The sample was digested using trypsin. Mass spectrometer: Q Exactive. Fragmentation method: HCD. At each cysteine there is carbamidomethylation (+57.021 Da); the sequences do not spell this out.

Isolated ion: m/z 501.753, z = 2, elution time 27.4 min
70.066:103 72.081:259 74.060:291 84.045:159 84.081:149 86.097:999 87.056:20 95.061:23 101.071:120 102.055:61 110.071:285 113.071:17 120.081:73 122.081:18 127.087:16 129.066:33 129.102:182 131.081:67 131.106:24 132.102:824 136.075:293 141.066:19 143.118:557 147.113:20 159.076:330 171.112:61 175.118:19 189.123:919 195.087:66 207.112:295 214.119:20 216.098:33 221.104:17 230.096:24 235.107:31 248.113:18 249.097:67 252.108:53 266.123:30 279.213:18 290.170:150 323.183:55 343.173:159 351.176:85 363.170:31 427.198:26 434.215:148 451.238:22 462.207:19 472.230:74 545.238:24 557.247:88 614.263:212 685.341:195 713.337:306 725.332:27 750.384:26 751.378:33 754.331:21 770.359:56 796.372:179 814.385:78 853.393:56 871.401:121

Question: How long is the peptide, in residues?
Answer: Residues: 10.

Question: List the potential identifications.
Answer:
1. AYQHGGVTGL, probability 0.99

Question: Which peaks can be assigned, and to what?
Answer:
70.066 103 unknown
72.081 259 immonium V
74.060 291 immonium T
84.045 159 immonium Q-NH3
84.081 149 unknown
86.097 999 immonium L/I
87.056 20 unknown
95.061 23 unknown
101.071 120 immonium Q
102.055 61 unknown
110.071 285 immonium H
113.071 17 unknown
120.081 73 unknown
122.081 18 unknown
127.087 16 unknown
129.066 33 unknown
129.102 182 unknown
131.081 67 int. TG-CO
131.106 24 unknown
132.102 824 y1
136.075 293 immonium Y
141.066 19 int. TG-H2O
143.118 557 unknown
147.113 20 unknown
159.076 330 int. TG
171.112 61 y2-H2O
175.118 19 unknown
189.123 919 y2
195.087 66 int. HG
207.112 295 a2
214.119 20 int. GGV
216.098 33 unknown
221.104 17 unknown
230.096 24 unknown
235.107 31 b2
248.113 18 unknown
249.097 67 unknown
252.108 53 int. HGG
266.123 30 int. QH
279.213 18 unknown
290.170 150 y3
323.183 55 unknown
343.173 159 unknown
351.176 85 int. HGGV
363.170 31 b3
427.198 26 b9-H2O++
434.215 148 unknown
451.238 22 unknown
462.207 19 unknown
472.230 74 unknown
545.238 24 unknown
557.247 88 b5
614.263 212 b6
685.341 195 a7
713.337 306 b7
725.332 27 unknown
750.384 26 y8-H2O
751.378 33 y8-NH3
754.331 21 unknown
770.359 56 unknown
796.372 179 b8-H2O
814.385 78 b8
853.393 56 b9-H2O
871.401 121 b9

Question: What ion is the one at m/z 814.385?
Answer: The annotation at m/z 814.385 is b8, which stands for the first 8 residues (AYQHGGVT), charge 1+.